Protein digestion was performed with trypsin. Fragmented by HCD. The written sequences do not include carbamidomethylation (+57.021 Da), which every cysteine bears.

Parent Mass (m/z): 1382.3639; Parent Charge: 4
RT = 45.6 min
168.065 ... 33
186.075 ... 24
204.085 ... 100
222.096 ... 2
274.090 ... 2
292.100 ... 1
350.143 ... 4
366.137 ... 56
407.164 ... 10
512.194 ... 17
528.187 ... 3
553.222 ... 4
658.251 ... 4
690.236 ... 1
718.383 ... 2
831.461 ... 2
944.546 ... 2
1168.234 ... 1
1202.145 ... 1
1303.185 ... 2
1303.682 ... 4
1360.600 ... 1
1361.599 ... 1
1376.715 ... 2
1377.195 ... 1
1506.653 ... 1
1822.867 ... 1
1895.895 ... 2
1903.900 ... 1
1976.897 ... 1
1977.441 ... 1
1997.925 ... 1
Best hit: none found